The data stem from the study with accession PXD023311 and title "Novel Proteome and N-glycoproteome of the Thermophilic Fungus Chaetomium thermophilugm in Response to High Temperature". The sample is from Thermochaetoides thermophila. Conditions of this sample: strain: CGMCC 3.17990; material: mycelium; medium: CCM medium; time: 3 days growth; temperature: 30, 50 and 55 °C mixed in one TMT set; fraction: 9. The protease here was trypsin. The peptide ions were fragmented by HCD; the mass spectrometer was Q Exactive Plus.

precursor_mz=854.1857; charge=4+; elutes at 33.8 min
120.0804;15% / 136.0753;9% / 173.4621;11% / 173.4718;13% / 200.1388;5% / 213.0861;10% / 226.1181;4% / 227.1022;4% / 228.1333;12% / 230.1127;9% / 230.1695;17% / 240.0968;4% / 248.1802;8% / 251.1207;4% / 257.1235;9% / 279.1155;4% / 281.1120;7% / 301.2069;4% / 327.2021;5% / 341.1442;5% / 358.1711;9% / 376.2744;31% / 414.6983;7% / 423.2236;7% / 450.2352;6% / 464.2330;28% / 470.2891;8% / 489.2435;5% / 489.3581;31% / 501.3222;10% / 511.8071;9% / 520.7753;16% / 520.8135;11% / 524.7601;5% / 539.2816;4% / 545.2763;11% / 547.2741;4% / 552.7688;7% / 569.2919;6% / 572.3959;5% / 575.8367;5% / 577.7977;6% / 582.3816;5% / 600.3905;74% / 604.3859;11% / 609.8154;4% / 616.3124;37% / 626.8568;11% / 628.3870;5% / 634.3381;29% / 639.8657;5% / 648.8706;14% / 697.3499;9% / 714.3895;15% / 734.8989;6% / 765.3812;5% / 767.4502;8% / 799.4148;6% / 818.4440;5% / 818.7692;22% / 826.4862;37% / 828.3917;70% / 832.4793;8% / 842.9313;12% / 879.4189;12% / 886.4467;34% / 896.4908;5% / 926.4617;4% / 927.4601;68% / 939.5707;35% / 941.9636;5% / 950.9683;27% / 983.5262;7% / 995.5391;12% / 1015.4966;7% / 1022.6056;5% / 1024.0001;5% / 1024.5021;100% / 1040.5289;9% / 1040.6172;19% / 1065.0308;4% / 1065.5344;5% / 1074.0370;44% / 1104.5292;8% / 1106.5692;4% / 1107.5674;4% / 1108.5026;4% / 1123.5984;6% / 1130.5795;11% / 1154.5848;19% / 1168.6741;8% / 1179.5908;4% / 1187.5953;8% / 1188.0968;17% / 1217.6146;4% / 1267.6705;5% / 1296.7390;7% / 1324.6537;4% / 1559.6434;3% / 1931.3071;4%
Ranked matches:
1. [+229.1629]-AEDAPDVLNLVFESSETDRISEYDLK[+229.1629] [0.99]
Mods: a TMT 6/10/11-plex tag on the N-terminus and a TMT 6/10/11-plex tag on K26 | Calculated monoisotopic mass: 3412.7292 Da | Mass error: -4.5 ppm | Matched intensity: 52% | Backbone bonds with an ion: 21 of 25 | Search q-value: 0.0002 | Source protein: Proliferating cell nuclear antigen (CTHT_0061010, G0SF70) | Species: Chaetomium thermophilum | Residues the ladder does not order: E2-D3, P5-D6, T17-D18, R19-I20
What each peak is: 120.0804 = immonium F | 136.0753 = immonium Y | 200.1388 = internal LN-CO | 213.0861 = internal PD | 228.1333 = internal LN | 230.1695 = intact tag | 301.2069 = b1 | 327.2021 = internal VLN | 376.2744 = y1 | 489.3581 = y2 | 539.2816 = internal PDVLN | 545.2763 = b3 | 604.3859 = y3 | 616.3124 = b4 | 626.8568 = y8^2+ | 734.8989 = y10^2+ | 767.4502 = y4 | 799.4148 = y11^2+ | 828.3917 = b6 | 842.9313 = y12^2+ | 886.4467 = y13^2+ | 896.4908 = y5 | 927.4601 = b7 | 941.9636 = y14-H2O^2+ | 950.9683 = y14^2+ | 983.5262 = y6 | 1015.4966 = y15-H2O^2+ | 1024.5021 = y15^2+ | 1065.0308 = y16-H2O^2+ | 1065.5344 = y16-H2O^2+ isotope | 1074.0370 = y16^2+ | 1130.5795 = y17^2+ | 1154.5848 = b9 | 1187.5953 = y18^2+ | 1188.0968 = y18^2+ isotope | 1267.6705 = b10